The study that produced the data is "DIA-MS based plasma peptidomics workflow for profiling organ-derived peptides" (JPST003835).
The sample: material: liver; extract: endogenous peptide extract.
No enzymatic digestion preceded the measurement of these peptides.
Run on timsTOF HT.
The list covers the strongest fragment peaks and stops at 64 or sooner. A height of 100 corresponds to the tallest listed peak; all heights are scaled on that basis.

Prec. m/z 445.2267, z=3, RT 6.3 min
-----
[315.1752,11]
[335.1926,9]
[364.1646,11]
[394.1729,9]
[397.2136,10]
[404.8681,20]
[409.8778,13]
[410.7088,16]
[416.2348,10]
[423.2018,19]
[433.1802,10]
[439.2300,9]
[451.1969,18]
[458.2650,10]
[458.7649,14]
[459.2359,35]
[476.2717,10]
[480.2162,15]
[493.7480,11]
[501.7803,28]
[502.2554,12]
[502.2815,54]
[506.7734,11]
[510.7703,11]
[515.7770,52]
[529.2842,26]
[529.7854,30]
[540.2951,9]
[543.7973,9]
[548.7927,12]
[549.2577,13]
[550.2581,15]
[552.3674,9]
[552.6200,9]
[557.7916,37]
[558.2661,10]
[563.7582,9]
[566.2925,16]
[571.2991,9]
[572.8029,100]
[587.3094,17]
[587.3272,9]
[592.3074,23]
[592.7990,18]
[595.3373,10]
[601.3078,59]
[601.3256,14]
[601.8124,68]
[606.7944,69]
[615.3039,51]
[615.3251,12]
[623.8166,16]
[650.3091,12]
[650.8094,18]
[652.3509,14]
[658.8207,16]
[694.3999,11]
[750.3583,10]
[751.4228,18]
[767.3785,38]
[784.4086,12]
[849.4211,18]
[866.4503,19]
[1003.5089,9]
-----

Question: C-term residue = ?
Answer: N, asparagine.

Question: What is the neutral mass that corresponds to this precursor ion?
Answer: 1332.658 Da = 3 × (m/z − 1.00728).

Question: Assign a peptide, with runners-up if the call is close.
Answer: SPEHVNRPINGN (very strong)

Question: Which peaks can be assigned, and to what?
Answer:
364.16  internal PEH
410.71  b7^2
423.20  a4
433.18  b4-18
439.23  p-18^3
451.20  b4
459.24  b8^2
502.26  y9-17^2
506.77  b9-18^2
510.77  y9^2
515.78  b9^2
550.26  b5
566.29  y10-18^2
572.80  b10^2
592.31  b11-18^2
592.80  b11-17^2
601.31  b11^2
601.81  b11^2+i
615.30  y11-17^2
623.82  y11^2
767.38  y7-17
784.41  y7
866.45  y8-17
1003.51  y9-17